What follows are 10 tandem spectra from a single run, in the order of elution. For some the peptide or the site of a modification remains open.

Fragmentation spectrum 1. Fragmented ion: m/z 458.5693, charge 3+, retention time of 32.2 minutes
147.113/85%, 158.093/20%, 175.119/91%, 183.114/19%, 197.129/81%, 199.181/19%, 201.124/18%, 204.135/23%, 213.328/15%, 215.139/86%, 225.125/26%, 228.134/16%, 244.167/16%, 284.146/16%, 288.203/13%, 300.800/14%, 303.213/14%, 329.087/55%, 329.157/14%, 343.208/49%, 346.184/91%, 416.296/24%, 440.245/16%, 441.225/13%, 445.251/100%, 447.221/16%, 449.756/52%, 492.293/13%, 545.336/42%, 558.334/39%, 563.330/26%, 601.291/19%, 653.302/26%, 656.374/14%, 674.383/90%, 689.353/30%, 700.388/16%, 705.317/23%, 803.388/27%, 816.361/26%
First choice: KSHGQDYLVGNR
Confidence: 0.90
Elemental formula: C58H92N20O19; Cleavages seen: 5 of 11; Neutral mass: 1372.686 Da
Assigned peaks: 445.25 = y4; 175.12 = y1; 346.18 = y3; 558.33 = y5; 653.30 = b6; 816.36 = b7; 158.09 = y1-NH3; 329.16 = y3-NH3

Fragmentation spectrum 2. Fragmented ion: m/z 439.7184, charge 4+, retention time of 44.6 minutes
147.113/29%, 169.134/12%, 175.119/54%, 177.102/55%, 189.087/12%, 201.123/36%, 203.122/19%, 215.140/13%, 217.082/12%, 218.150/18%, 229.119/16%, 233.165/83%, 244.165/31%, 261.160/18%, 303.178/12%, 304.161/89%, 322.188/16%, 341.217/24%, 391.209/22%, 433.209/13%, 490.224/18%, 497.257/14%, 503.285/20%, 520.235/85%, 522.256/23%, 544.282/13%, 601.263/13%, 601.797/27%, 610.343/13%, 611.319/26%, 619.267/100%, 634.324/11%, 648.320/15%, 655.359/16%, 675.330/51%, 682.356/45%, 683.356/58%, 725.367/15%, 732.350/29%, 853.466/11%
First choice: VETSDEEIKDLH(cam)QR
Confidence: 0.40
Neutral mass: 1754.844 Da
Assigned peaks: 175.12 = y1; 201.12 = a2; 229.12 = b2; 725.37 = y5; 497.26 = y3; 610.34 = y4; 303.18 = y2; 853.47 = y6

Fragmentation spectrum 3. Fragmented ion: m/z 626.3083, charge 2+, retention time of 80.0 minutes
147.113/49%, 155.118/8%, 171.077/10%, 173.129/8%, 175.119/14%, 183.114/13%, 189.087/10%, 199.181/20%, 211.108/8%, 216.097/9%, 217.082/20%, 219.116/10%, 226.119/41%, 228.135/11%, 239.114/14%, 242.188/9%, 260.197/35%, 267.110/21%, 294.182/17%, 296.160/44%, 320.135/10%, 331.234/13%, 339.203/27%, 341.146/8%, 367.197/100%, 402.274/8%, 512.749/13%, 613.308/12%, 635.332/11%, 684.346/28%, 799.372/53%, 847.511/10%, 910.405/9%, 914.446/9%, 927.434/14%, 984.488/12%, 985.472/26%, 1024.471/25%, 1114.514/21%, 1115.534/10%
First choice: LNPQN(deam)AFFSGR
Confidence: 0.99
Elemental formula: C56H82N16O17; Cleavages seen: 6 of 10; Neutral mass: 1250.602 Da
Assigned peaks: 799.37 = y7; 684.35 = y6; 1024.47 = y9; 927.43 = y8; 175.12 = y1; 512.75 = y9²⁺; 613.31 = y5; 228.14 = b2; 910.41 = y8-NH3; 211.11 = b2-NH3; 341.15 = internal PQN(deam)

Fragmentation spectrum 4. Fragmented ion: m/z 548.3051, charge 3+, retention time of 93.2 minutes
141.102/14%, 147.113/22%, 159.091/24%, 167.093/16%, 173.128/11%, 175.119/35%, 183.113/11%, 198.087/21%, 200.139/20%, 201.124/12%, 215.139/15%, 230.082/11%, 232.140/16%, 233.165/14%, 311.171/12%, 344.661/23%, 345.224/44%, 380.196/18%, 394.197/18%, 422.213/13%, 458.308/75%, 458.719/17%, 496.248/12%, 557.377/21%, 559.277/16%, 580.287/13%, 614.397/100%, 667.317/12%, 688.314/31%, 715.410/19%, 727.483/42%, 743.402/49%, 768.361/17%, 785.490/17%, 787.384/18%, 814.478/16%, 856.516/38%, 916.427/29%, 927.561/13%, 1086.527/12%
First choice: NLH(cam)HEVELGVLLGR
Confidence: 0.40
Also possible: (cam)-NLHHEVELGVLLGR (confidence 0.30)
The doubt is over which residue is modified.
Neutral mass: 1641.893 Da
Assigned peaks for the first candidate: 614.40 = y6; 458.31 = y4; 345.22 = y3; 727.48 = y7; 856.52 = y8; 175.12 = y1; 688.31 = b5; 916.43 = b7; 344.66 = b5²⁺; 557.38 = y5; 200.14 = a2; 394.20 = b6²⁺; 787.38 = b6; 458.72 = b7²⁺; 232.14 = y2; 559.28 = b4; 422.21 = b3; 1086.53 = b9

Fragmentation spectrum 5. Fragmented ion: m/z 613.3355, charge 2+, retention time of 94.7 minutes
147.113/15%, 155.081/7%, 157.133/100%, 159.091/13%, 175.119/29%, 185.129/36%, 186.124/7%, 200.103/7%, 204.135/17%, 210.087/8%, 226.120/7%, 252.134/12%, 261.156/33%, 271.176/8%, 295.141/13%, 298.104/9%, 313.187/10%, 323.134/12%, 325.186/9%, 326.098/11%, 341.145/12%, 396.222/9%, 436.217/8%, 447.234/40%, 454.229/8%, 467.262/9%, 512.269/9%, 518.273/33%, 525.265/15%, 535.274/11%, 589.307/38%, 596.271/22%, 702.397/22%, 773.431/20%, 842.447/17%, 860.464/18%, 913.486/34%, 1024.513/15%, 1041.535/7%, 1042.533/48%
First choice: ALQAS(-h2o)ALAAWGGK
Confidence: 0.85
Elemental formula: C56H88N16O15; Cleavages seen: 11 of 12; Neutral mass: 1224.656 Da
Assigned peaks: 157.13 = a2; 447.23 = y4; 589.31 = y6; 185.13 = b2; 913.49 = y10; 261.16 = y3; 518.27 = y5; 702.40 = y7; 773.43 = y8; 842.45 = y9; 204.14 = y2; 1024.51 = y11-NH3; 147.11 = y1; 159.09 = imm. W; 313.19 = b3; 325.19 = internal AS(-h2o)AL; 512.27 = y11-H2O²⁺; 436.22 = b5-NH3; 186.12 = y2-H2O; 200.10 = internal QA

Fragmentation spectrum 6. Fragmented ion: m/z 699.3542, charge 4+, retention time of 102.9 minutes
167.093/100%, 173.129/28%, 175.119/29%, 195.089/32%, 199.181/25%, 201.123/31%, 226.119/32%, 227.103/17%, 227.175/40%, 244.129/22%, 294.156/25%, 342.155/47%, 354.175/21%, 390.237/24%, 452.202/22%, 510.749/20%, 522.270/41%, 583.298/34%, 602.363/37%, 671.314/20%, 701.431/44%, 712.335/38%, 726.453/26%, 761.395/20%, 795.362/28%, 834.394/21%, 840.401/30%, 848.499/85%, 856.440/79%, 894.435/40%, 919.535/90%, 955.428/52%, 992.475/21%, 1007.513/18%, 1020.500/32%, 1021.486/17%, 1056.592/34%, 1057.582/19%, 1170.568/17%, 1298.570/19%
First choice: H(cam)FQLEQDKPEEQTAHAFVNVLTR
Confidence: 0.85
Also possible: (cam)-HFQLEQDKPEEQTAHAFVNVLTR (confidence 0.05)
The doubt is over which residue is modified.
Elemental formula: C123H188N36O39; Cleavages seen: 13 of 22; Neutral mass: 2793.388 Da
Assigned peaks for the first candidate: 167.09 = a1; 919.54 = y8; 848.50 = y7; 856.44 = y15²⁺; 955.43 = b7; 342.16 = b2; 701.43 = y6; 712.34 = b5; 602.36 = y5; 583.30 = b4; 1056.59 = y9; 840.40 = b6; 175.12 = y1; 452.20 = b3-H2O; 244.13 = internal DK; 834.39 = b13²⁺; 227.10 = internal PE

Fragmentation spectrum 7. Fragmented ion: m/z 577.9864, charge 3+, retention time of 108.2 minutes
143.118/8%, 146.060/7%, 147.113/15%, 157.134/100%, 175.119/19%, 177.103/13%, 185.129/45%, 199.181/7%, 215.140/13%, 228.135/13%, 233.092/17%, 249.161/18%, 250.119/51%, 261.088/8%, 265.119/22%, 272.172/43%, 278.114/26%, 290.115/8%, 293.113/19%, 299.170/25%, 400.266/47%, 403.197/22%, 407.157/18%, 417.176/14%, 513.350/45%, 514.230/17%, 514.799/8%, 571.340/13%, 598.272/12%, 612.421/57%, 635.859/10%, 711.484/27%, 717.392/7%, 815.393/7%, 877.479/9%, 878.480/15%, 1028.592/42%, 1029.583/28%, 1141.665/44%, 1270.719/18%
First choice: ALNYEIN(-nh3)GYVVIKPR
Confidence: 0.70
Neutral mass: 1730.937 Da
Assigned peaks: 157.13 = a2; 612.42 = y5; 250.12 = internal NY-CO; 400.27 = y3; 513.35 = y4; 185.13 = b2; 1141.67 = y10; 272.17 = y2; 1028.59 = y9; 711.48 = y6; 278.11 = internal NY; 299.17 = b3; 265.12 = internal YE-CO; 175.12 = y1; 293.11 = internal YE; 407.16 = internal NYE; 1270.72 = y11; 417.18 = internal N(-nh3)GYV; 571.34 = y10²⁺; 228.14 = internal LN; 635.86 = y11²⁺; 514.80 = y9²⁺; 717.39 = y12²⁺

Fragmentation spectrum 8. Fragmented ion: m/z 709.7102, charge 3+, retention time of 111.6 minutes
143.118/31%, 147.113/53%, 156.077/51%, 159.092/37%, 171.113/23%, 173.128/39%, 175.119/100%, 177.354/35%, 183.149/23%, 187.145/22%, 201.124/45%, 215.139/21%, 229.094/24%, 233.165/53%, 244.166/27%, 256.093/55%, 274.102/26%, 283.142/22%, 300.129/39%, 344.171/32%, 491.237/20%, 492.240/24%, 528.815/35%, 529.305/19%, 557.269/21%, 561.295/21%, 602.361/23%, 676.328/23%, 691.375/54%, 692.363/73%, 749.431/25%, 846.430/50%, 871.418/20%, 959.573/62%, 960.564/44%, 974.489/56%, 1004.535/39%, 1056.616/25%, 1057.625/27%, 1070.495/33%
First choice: HFKENGIDEPPIFLISNR selected as M+1
Confidence: 0.85
Elemental formula: C97H148N26O28; Cleavages seen: 5 of 17; Neutral mass: 2126.109 Da (M+1 peak)
Assigned peaks: 175.12 = y1; 959.57 = y8; 528.82 = y9²⁺; 1070.50 = b9; 1057.63 = y9 isotope; 749.43 = y6; 1056.62 = y9; 602.36 = y5

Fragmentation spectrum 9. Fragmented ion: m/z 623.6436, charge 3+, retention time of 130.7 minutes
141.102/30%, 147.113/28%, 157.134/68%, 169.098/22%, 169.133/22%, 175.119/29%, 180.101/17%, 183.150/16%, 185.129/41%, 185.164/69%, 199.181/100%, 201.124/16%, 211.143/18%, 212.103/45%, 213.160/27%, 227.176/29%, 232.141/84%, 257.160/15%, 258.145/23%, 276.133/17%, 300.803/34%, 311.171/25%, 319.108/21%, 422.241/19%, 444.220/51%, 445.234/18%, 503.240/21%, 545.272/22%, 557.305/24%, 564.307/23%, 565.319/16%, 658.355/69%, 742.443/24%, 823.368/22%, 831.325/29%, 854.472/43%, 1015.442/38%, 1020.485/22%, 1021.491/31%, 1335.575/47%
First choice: AIFASGSPFDPVTLPDGR with a sodium ion in place of a proton (+21.982 Da) (unlocalised)
Confidence: 0.40
Neutral mass: 1867.909 Da
Assigned peaks: 232.14 = y2; 658.36 = y6; 157.13 = a2; 444.22 = y4; 854.47 = y8; 185.13 = b2; 175.12 = y1; 557.31 = y5

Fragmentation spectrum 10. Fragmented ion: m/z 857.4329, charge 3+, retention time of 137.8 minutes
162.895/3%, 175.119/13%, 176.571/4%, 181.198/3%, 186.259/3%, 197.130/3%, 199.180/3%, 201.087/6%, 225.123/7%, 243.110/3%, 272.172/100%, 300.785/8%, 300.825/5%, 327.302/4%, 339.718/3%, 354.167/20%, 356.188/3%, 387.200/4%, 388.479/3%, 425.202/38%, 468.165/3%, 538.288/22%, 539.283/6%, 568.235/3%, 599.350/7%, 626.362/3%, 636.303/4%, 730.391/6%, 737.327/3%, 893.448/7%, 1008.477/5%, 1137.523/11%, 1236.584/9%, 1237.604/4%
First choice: (pyro)-ELEALIQNLDNVVEDYMLVDPR
Confidence: 0.75
Neutral mass: 2569.277 Da
Assigned peaks: 272.17 = y2; 425.20 = b4; 538.29 = b5; 354.17 = b3; 175.12 = y1; 1137.52 = y9; 1236.58 = y10; 225.12 = b2; 599.35 = y5; 893.45 = y7; 730.39 = y6; 201.09 = internal EA; 1008.48 = y8; 387.20 = y3; 243.11 = internal QN; 197.13 = a2

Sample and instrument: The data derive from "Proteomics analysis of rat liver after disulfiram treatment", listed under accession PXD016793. Sample species: Rattus norvegicus. Recorded for this sample: strain: Sprague-Dawley; material: liver; treatment: none (standard diet alone); dose: 0 mg/kg body weight; medium: standard diet; time: 12 weeks. The peptides result from digestion with trypsin. Setup: Q Exactive, HCD.